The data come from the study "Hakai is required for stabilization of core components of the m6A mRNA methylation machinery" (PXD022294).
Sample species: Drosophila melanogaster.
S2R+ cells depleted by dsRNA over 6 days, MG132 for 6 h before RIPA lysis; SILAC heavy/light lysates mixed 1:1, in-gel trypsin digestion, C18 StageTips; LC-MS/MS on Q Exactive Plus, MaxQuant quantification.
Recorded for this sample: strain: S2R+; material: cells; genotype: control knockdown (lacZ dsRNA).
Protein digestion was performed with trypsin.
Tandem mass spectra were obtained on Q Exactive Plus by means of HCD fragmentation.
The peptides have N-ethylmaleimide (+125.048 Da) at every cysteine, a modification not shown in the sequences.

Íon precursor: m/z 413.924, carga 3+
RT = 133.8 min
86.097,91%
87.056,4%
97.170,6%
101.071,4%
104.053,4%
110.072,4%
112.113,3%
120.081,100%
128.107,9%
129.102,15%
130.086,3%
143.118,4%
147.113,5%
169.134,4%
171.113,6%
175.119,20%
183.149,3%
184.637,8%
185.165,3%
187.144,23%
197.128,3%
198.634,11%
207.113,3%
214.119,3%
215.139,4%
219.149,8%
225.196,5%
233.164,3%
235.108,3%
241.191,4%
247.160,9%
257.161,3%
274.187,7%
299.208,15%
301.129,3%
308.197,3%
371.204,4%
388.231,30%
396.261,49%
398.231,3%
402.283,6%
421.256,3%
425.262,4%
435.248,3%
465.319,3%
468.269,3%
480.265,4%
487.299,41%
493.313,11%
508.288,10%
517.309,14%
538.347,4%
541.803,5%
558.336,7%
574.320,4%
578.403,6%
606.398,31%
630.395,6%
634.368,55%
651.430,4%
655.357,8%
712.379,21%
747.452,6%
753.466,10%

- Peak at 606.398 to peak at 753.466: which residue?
  Gap of 147.068 observed, consistent with residue mass 147.068 for phenylalanine (F).

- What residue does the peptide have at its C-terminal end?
  That is arginine (R).

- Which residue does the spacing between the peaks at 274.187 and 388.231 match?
  The gap equals 114.044 and corresponds to asparagine (N), which has a residue mass of 114.043.

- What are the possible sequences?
  KGIPPLFVNVR [99%]

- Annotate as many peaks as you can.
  {"imm. F": 120.081, "imm. L/I": 86.097, "y(5)+": 634.368, "b(4)+": 396.261, "y(4)+": 487.299, "b(6)+": 606.398, "y(3)+": 388.231, "y(1)+": 175.119, "b(3)+": 299.208, "b(4)++": 198.634, "b(5)+": 493.313, "b(7)+": 753.466, "b(5)++": 247.160, "y(2)+": 274.187, "y(6)+": 747.452, "int. GI": 171.113, "a(6)+": 578.403, "y(3)-NH3+": 371.204, "imm. N": 87.056, "int. GI-CO": 143.118, "int. VN": 214.119, "a(5)+": 465.319, "y(2)-NH3+": 257.161, "int. IPP": 308.197}

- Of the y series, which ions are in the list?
  y1, y2, y3, y4, y5 and y6.

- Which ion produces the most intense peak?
  The peak at m/z 120.081 comes from imm. F, that is, the immonium ion of phenylalanine.

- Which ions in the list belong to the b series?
  b3, b4, b5, b6 and b7.

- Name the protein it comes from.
  N(Alpha)-acetyltransferase 15/16, isoform A (Naa15-16, Q9VWI2), residues 320 to 330.